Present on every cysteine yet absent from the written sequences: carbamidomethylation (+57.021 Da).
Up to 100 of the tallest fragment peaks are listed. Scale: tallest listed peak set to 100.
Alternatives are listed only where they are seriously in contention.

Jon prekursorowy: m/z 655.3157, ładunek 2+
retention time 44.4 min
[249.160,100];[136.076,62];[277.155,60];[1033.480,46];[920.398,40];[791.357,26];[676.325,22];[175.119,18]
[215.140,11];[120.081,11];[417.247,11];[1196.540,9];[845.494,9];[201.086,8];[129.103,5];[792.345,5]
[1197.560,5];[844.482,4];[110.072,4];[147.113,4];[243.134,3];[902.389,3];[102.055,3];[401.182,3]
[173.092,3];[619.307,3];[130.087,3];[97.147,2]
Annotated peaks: 175.119 [y1], 417.247 [y3], 619.307 [y5], 676.325 [y6], 791.357 [y7], 920.398 [y8], 1033.480 [y9], 1196.540 [y10], 277.155 [b2], 902.389 [y8-H2O], 249.160 [a2], 215.140 [int IE-CO], 243.134 [int IE], 102.055 [immonium E], 136.076 [immonium Y]
Ranking:
1. IYIEDGSDIER (very high, 99%)
Formula: C56H88N14O22
Calculated monoisotopic mass: 1308.6198 Da
Error: -2.2 ppm
From protein: Succinate--CoA ligase [ADP-forming] subunit beta (sucC, A1AZH7)
Position in protein: 106-116
Organism: Paracoccus denitrificans
Order not shown by the fragments: S7-D8, I9-E10

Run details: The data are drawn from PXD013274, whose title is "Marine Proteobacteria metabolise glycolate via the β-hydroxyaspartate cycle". The sample was taken from Paracoccus denitrificans PD1222. Experimental condition: strain: PD1222; material: cells; time: mid-exponential phase; extract: SDS lysate, tryptic peptides (SP3). The sample was digested using trypsin. The data come from Q Exactive.